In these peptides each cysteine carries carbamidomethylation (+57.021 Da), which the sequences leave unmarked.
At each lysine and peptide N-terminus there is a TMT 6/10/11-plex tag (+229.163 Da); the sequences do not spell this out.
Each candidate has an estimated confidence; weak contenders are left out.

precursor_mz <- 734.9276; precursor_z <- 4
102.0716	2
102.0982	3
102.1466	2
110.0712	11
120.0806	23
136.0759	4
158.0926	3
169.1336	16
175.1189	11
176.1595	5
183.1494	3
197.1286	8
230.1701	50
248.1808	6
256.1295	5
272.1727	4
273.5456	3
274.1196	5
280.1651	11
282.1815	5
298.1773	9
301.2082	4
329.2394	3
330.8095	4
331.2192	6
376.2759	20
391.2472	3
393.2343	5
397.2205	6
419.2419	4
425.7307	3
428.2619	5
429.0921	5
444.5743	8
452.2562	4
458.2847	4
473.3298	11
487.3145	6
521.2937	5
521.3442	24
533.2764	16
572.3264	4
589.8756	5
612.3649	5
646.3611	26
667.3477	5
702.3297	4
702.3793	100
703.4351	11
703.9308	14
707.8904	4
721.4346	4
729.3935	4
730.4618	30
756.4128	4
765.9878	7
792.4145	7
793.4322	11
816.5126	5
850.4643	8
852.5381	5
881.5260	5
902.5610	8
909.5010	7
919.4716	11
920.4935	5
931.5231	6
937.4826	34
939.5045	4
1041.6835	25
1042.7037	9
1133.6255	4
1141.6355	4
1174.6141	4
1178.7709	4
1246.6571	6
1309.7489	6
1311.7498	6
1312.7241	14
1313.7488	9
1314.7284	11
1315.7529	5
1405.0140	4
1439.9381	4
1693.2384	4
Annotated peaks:
110.0712: imm. H
120.0806: imm. F
230.1701: intact tag
280.1651: internal PVT-H2O
282.1815: internal APL
298.1773: internal PVT
331.2192: b1
376.2759: y1
419.2419: internal PLAH
473.3298: y2
487.3145: y9+++
521.3442: y5++
533.2764: b3
589.8756: y6++
646.3611: b4
730.4618: y9++
765.9878: y10++
793.4322: b5
816.5126: y11++
850.4643: b6
902.5610: y13++
919.4716: b7-H2O
937.4826: b7
939.5045: b17-H2O++
1041.6835: y5
1133.6255: b9
First choice: TSDIFGSPVTATAPLAHPNKPK (very high)
Bonds covered: 14 of 21; Neutral mass: 2935.681 Da

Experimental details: The sample was prepared from Rattus norvegicus. The study asks how glucose stimulation changes protein phosphorylation and kinase activity over time in insulin-secreting rat beta-cells. INS-1E cells were exposed to high glucose (16.7 mM) or kept at low glucose (2.5 mM) for 5, 30 and 60 min. Samples were TMT10plex-multiplexed, so each run holds several conditions, and both phospho-enriched and non-enriched fractions were analysed. Conditions of this sample: strain: INS-1E; material: cell lysate; medium: Krebs-Ringer bicarbonate HEPES buffer; multiplexed conditions: high glucose 16.7 mM and low glucose 2.5 mM at 5, 30 and 60 min. Proteins were proteolysed with trypsin. What were the spectra measured on? LTQ Orbitrap Elite.